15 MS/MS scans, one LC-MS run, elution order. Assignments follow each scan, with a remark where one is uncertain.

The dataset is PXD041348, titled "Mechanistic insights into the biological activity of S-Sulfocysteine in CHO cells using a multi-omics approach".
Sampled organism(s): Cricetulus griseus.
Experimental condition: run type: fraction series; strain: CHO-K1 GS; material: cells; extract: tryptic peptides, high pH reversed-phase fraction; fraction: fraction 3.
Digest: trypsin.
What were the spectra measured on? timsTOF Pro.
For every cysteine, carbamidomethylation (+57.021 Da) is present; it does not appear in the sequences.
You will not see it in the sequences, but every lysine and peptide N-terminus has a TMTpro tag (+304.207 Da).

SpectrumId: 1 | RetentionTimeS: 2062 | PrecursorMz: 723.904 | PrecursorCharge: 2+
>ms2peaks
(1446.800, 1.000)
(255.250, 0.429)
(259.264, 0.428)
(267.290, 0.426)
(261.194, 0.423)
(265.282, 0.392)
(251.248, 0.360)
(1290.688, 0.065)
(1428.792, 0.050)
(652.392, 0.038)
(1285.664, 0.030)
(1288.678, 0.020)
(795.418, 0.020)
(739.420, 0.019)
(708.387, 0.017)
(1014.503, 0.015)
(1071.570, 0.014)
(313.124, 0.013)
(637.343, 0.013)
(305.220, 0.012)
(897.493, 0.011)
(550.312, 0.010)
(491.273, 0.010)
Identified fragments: 550.312 b3 | 637.343 b4 | 652.392 y4 | 708.387 b5 | 739.420 y5 | 795.418 b6 | 897.493 y7 | 1071.570 y9 | 1446.800 p
Top hit: ASSSASGGSK (prob. 90%)
Explained intensity: 30%
Backbone bonds with an ion: 5 of 9
Observed mass: 1445.793 Da
Specificity: one end was not made by the enzyme

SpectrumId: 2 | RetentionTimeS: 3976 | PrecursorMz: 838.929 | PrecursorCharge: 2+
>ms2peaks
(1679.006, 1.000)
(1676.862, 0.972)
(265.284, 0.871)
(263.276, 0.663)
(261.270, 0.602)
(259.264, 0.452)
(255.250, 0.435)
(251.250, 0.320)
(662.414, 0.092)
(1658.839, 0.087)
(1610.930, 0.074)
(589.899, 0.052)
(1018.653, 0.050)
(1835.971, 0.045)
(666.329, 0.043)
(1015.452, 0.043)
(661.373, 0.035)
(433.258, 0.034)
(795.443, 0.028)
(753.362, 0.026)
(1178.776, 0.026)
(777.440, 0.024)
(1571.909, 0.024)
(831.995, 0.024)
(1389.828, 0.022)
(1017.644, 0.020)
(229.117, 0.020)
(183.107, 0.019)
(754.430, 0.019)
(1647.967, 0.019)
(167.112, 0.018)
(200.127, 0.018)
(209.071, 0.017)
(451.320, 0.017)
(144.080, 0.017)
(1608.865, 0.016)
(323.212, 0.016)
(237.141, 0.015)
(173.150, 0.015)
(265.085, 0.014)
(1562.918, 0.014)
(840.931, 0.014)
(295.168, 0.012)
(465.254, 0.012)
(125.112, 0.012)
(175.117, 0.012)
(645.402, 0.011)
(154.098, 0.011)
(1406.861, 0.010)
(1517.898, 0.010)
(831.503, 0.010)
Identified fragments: 451.320 y1 | 465.254 b1 | 645.402 y4-NH3 | 662.414 y4 | 666.329 b3 | 753.362 b4 | 777.440 y5 | 1015.452 b6 | 1676.862 p
Top hit: CSNSFDGPGK (prob. 80%); else something else (prob. 20%)
Observed mass: 1675.843 Da

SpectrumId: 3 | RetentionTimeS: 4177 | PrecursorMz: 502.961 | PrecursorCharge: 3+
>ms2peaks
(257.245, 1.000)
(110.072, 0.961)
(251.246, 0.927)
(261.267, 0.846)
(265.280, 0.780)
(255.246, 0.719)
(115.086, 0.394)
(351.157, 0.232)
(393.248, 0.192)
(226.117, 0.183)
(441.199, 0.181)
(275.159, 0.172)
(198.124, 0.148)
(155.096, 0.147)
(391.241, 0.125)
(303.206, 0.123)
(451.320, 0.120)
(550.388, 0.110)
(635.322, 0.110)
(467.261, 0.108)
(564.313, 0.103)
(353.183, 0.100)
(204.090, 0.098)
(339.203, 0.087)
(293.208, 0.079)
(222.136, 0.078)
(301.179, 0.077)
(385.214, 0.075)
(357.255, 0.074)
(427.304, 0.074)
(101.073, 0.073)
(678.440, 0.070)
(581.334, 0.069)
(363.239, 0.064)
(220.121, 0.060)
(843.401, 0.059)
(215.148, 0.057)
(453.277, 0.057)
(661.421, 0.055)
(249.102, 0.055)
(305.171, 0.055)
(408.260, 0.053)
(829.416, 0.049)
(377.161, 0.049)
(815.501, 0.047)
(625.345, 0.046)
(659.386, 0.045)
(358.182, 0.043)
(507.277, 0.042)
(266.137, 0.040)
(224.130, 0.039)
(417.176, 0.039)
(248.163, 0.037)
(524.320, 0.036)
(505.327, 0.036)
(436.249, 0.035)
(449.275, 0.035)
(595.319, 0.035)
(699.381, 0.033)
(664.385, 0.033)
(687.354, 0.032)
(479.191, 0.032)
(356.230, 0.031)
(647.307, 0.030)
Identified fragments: 110.072 H immonium | 408.260 y4++ | 436.249 b1 | 451.320 y1 | 564.313 b2 | 661.421 y3-NH3 | 664.385 a3 | 678.440 y3 | 815.501 y4 | 829.416 b4
Top hit: MQQHVQK (prob. 40%); else something else (prob. 60%)
Observed mass: 1505.861 Da

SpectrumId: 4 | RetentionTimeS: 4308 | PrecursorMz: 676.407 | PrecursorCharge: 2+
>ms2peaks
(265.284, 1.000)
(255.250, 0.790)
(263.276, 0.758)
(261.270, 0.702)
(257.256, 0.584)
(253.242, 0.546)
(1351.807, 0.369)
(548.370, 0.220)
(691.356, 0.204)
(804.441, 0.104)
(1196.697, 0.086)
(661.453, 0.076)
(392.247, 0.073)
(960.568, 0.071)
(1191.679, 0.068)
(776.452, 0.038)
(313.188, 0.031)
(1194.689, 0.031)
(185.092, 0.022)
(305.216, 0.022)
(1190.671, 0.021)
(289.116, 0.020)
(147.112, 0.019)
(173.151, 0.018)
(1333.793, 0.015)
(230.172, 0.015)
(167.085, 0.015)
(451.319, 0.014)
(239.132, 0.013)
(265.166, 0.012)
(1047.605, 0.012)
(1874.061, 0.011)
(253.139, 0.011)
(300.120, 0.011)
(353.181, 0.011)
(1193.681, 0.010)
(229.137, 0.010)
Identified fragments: 305.216 whole tag | 392.247 b1 | 451.319 y1 | 548.370 y2 | 661.453 y3 | 691.356 b4 | 804.441 b5 | 960.568 y6 | 1351.807 p
Top hit: SPSDIPK (prob. 40%); else something else (prob. 60%)
Observed mass: 1350.799 Da

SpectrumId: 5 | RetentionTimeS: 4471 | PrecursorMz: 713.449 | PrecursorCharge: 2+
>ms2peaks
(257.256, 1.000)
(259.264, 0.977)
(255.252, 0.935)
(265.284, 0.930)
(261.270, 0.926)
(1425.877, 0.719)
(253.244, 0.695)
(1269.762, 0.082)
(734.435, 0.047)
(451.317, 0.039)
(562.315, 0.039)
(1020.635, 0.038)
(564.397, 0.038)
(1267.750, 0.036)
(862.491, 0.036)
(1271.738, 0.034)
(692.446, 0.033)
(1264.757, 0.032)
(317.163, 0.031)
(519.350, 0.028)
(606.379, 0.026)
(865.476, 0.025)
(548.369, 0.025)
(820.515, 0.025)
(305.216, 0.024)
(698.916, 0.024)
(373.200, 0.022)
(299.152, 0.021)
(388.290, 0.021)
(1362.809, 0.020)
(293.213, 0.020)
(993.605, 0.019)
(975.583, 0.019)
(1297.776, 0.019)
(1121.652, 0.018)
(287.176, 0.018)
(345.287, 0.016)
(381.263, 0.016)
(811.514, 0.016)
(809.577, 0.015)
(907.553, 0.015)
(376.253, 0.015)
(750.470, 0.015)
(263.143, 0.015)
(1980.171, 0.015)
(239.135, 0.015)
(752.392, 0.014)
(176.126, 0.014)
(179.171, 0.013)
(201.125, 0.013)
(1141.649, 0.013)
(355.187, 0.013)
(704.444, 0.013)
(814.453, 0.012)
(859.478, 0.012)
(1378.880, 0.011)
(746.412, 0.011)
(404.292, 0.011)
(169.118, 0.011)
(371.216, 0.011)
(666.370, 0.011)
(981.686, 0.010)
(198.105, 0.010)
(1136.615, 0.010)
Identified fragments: 305.216 whole tag | 451.317 y1 | 519.350 b2 | 564.397 y2 | 606.379 b3 | 704.444 p-H2O++ | 734.435 b4 | 820.515 y4 | 862.491 b5 | 907.553 y5 | 975.583 b6 | 1020.635 y6
Top hit: TISQQIK (prob. 70%); else something else (prob. 30%)
Observed mass: 1424.883 Da

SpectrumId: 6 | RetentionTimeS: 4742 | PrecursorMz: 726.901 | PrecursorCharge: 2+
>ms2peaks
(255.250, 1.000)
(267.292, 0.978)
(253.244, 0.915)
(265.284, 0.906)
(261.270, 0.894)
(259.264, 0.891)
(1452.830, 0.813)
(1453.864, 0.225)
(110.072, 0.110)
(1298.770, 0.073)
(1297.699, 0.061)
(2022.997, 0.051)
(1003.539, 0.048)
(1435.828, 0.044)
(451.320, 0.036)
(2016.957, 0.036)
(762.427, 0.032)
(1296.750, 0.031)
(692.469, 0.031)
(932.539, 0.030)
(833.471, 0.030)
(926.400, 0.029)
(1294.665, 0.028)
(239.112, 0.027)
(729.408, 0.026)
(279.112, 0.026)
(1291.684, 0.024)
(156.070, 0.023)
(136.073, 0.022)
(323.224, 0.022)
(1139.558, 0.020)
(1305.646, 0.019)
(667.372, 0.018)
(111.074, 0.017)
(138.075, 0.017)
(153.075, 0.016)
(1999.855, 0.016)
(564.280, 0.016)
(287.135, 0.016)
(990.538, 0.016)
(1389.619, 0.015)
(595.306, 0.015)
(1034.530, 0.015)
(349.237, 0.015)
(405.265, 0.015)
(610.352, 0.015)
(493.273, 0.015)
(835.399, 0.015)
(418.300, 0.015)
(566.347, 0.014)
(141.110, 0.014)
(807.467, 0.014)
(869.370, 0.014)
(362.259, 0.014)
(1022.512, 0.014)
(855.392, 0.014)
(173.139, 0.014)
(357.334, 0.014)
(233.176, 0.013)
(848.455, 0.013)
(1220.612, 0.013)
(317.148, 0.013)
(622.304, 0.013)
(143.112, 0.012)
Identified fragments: 451.320 y1 | 566.347 y2 | 610.352 b3 | 667.372 b4 | 729.408 y3
Top hit: TGFGGYDK (prob. 80%); else something else (prob. 20%)
Observed mass: 1451.787 Da

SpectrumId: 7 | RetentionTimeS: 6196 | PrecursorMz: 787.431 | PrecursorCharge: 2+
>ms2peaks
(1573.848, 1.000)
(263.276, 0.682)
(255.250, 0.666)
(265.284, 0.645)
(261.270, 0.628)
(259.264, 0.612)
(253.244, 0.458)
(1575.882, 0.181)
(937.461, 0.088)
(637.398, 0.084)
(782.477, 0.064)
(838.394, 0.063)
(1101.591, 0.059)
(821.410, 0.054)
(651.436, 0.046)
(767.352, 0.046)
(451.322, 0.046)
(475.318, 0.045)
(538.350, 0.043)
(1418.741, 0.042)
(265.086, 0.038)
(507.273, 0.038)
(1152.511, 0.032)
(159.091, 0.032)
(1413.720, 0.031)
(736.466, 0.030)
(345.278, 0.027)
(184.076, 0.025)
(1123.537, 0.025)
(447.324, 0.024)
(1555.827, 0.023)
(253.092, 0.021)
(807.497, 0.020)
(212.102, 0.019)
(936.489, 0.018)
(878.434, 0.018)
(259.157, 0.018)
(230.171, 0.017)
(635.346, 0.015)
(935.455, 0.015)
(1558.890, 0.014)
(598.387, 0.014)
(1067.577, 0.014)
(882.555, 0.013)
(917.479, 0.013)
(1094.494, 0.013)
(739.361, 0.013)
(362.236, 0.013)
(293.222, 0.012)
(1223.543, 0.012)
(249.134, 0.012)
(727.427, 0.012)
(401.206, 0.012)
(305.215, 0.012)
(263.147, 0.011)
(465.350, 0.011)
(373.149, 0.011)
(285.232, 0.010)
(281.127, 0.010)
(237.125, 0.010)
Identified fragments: 159.091 W immonium | 305.215 whole tag | 451.322 y1 | 507.273 b2 | 637.398 y2 | 736.466 y3 | 739.361 a4 | 767.352 b4 | 807.497 y4 | 838.394 b5 | 937.461 b6 | 1067.577 y6 | 1123.537 b7 | 1573.848 p
Top hit: SDMEAVWK (prob. 65%); else something else (prob. 35%)
Observed mass: 1572.847 Da

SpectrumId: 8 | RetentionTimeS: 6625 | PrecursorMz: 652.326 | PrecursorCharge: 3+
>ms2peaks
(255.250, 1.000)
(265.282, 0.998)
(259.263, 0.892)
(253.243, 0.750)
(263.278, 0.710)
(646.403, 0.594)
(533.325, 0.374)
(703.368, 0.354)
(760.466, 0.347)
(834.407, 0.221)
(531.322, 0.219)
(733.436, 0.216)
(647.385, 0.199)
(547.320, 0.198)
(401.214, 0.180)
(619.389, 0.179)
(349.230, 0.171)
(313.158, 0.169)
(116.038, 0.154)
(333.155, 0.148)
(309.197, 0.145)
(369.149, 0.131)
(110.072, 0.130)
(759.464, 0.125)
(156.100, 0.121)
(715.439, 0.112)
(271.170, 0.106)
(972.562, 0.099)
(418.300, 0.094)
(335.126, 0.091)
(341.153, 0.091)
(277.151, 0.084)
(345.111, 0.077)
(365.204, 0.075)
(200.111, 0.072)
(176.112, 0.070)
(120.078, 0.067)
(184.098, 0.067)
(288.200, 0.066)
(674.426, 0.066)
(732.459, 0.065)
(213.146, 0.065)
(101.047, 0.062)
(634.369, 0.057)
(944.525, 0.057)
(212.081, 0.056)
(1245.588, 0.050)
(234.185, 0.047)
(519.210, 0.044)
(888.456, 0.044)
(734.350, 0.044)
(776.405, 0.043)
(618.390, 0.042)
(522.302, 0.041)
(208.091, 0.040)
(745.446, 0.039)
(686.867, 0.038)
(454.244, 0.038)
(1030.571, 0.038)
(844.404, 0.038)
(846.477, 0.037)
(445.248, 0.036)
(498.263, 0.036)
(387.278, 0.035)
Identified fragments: 271.170 y2-NH3 | 288.200 y2 | 418.300 b1 | 531.322 y5 | 533.325 b2 | 646.403 b3 | 703.368 y7 | 733.436 b4 | 834.407 y8
Top hit: LDLSNNCMGDSGVLR (prob. 99%)
Explained intensity: 20%
Backbone bonds with an ion: 8 of 14
Observed mass: 1953.956 Da
Specificity: one end was not made by the enzyme

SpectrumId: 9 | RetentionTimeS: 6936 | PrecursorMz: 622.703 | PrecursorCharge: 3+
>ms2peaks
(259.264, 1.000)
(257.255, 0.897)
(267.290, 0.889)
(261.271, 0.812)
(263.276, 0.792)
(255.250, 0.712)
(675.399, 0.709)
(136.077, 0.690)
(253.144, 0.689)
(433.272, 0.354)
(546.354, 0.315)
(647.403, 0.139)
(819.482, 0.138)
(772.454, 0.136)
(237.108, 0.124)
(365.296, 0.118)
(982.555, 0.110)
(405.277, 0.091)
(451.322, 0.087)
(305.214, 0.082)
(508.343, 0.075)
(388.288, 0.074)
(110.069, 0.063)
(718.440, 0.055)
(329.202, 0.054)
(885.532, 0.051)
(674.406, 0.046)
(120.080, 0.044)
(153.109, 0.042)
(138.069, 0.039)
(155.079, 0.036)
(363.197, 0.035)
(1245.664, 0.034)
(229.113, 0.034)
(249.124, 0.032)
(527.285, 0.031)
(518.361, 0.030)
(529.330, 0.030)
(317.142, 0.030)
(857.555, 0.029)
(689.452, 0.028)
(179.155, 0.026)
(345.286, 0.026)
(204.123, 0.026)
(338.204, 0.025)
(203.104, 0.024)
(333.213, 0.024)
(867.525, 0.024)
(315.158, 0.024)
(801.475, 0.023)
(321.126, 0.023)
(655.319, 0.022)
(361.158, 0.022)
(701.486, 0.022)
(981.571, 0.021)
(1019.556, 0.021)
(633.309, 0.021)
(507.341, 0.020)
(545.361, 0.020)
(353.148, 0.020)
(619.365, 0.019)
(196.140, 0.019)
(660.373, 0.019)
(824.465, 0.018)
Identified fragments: 136.077 Y immonium | 305.214 whole tag | 405.277 a1 | 433.272 b1 | 451.322 y1 | 508.343 y2 | 518.361 a2 | 529.330 b2-NH3 | 546.354 b2 | 647.403 a3 | 675.399 b3 | 718.440 y4-NH3 | 772.454 b4 | 801.475 y5-NH3 | 867.525 b5-H2O | 885.532 b5 | 981.571 y6 | 1245.664 b8
Top hit: QLEPIYT(-h2o)NLGK (prob. 90%)
Explained intensity: 29%
Backbone bonds with an ion: 8 of 10
Observed mass: 1865.087 Da

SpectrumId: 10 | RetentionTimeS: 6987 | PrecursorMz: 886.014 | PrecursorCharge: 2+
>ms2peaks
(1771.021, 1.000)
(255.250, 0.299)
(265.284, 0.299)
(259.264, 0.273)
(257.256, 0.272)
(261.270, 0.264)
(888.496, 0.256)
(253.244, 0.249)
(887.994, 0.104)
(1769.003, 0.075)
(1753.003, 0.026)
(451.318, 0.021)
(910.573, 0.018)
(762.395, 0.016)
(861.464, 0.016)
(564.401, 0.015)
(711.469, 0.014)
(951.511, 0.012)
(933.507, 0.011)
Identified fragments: 451.318 y1 | 564.401 y2 | 711.469 y3 | 762.395 b4 | 861.464 b5 | 910.573 y5 | 1771.021 p
Top hit: QEEAVAQFLK (prob. 90%)
Explained intensity: 34%
Backbone bonds with an ion: 5 of 9
Observed mass: 1770.013 Da
Specificity: one end was not made by the enzyme

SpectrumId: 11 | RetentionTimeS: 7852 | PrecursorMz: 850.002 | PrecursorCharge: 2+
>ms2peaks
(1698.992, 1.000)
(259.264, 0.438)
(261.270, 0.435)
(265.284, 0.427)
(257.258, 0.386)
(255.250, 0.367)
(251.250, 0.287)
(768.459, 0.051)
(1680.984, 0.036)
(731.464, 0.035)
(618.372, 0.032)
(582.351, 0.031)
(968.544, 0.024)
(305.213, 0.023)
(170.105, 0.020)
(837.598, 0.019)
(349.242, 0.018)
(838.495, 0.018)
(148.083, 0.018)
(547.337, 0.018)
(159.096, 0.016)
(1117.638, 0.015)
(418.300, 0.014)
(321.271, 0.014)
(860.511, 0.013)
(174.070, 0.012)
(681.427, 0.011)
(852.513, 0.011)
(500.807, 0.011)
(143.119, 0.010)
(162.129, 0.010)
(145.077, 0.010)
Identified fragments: 305.213 whole tag | 418.300 b1 | 547.337 b2 | 582.351 y2 | 618.372 b3 | 681.427 y3 | 731.464 b4 | 768.459 y4 | 860.511 b5 | 968.544 y6 | 1117.638 b8 | 1698.992 p
Top hit: IEAIEASVMK (prob. 90%)
Explained intensity: 33%
Backbone bonds with an ion: 8 of 9
Observed mass: 1697.989 Da
Specificity: one end was not made by the enzyme

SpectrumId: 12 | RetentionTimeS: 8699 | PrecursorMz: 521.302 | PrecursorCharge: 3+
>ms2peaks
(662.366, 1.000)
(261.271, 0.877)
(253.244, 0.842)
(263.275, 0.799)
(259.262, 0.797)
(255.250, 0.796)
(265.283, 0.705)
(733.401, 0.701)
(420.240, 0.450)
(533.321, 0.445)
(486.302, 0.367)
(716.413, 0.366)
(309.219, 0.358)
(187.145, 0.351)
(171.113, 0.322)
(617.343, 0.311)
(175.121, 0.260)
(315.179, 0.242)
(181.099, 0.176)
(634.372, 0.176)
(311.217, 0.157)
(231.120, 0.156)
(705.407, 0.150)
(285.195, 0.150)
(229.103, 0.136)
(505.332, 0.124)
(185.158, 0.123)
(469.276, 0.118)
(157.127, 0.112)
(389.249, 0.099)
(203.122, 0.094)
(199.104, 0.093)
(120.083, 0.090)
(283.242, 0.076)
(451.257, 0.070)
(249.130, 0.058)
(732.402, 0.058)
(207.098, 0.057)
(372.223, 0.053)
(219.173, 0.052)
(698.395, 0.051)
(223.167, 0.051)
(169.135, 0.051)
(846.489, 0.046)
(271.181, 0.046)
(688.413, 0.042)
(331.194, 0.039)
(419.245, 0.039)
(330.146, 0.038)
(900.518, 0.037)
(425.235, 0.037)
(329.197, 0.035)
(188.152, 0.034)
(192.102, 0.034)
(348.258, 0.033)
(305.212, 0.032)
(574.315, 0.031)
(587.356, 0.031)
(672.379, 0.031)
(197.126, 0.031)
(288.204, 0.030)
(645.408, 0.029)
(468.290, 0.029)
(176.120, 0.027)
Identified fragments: 175.121 y1 | 271.181 y2-NH3 | 288.204 y2 | 305.212 whole tag | 330.146 internal MPT | 372.223 y3-NH3 | 389.249 y3 | 420.240 b1 | 468.290 y4-H2O | 469.276 y4-NH3 | 486.302 y4 | 505.332 a2 | 533.321 b2 | 617.343 y5 | 634.372 a3 | 662.366 b3 | 698.395 y6-H2O | 705.407 a4 | 716.413 y6 | 733.401 b4 | 846.489 b5 | 900.518 y8
Top hit: DLEALVMPTLR (prob. 99%)
Explained intensity: 37%
Backbone bonds with an ion: 10 of 10
Observed mass: 1560.884 Da
Specificity: one end was not made by the enzyme

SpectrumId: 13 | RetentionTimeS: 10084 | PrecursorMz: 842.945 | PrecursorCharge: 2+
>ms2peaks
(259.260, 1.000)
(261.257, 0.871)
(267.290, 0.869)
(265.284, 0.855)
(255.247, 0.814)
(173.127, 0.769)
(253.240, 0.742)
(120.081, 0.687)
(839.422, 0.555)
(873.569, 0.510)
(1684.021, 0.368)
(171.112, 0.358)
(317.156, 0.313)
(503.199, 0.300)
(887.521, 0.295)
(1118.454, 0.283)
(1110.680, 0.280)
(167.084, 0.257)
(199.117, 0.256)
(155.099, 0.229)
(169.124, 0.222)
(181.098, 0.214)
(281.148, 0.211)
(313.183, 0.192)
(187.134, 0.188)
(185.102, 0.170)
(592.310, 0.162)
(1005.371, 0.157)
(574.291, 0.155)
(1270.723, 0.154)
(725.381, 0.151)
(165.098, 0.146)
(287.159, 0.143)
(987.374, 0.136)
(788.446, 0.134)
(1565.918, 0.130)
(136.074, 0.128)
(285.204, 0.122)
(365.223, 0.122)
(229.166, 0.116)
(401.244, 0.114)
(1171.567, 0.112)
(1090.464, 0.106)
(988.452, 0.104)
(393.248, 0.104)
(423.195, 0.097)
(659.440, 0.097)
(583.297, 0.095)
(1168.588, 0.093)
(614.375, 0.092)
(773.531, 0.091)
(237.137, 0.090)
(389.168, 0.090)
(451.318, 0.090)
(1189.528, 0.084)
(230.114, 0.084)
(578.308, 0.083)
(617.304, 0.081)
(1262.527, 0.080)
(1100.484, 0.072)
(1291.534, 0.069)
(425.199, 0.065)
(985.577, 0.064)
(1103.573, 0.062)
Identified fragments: -
Top hit: unknown
Observed mass: 1683.875 Da

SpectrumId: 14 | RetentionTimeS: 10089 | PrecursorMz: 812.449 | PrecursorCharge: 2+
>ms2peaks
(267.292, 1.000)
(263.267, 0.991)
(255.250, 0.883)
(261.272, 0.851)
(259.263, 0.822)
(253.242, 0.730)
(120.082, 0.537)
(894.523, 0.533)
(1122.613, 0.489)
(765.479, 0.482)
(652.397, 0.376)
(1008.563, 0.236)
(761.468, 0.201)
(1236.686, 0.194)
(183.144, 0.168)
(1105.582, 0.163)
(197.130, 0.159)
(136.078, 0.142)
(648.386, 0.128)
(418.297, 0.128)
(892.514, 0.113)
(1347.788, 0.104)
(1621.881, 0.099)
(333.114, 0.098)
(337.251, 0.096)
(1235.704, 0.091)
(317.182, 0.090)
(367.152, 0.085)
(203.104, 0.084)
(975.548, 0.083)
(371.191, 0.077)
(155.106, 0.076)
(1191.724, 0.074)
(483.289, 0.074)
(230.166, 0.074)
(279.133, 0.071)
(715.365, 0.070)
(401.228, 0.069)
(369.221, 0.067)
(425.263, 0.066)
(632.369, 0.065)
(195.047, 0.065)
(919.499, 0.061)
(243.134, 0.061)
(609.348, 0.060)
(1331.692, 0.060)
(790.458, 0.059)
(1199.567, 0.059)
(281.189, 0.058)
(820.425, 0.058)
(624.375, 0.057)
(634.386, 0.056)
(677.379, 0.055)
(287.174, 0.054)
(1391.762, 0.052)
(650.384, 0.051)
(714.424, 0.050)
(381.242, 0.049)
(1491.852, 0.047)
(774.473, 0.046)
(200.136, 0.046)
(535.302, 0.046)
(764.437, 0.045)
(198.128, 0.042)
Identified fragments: 120.082 F immonium | 243.134 y2-NH3 | 371.191 y3-H2O | 418.297 b1 | 634.386 b3-H2O | 652.397 b3 | 765.479 b4 | 894.523 b5 | 1008.563 b6 | 1105.582 b7-NH3 | 1122.613 b7 | 1235.704 b8
Top hit: ISFLENNLEQL (prob. 99%)
Explained intensity: 27%
Backbone bonds with an ion: 7 of 10
Observed mass: 1622.883 Da
Specificity: one end was not made by the enzyme

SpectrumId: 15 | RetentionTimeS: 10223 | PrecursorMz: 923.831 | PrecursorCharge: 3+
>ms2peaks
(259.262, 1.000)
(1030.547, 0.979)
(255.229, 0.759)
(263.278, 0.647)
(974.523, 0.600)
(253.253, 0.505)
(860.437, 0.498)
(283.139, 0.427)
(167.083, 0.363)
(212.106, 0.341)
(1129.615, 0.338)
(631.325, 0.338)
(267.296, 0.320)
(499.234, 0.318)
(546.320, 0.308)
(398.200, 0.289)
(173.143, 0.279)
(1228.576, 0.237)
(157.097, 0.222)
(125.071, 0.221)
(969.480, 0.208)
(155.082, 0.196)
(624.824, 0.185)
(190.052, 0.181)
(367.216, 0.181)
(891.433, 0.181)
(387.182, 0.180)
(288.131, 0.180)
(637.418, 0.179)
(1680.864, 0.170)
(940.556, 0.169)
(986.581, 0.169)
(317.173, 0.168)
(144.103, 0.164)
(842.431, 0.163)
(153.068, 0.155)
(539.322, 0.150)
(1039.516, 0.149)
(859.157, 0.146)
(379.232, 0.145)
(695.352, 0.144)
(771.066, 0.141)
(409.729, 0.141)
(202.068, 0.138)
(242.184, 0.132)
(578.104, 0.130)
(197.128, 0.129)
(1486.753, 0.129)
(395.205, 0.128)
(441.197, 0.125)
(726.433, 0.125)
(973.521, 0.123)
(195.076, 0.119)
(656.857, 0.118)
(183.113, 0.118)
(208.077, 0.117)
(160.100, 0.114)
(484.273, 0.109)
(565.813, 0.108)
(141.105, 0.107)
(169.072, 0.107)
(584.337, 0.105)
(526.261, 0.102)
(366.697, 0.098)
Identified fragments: 546.320 b3 | 771.066 y25+++ | 842.431 b7-H2O | 860.437 b7 | 973.521 b8 | 1030.547 b9 | 1129.615 b10
Top hit: GPSADGALGVSISAPGGAIASVPNWTL (prob. 60%); else something else (prob. 40%)
Observed mass: 2768.471 Da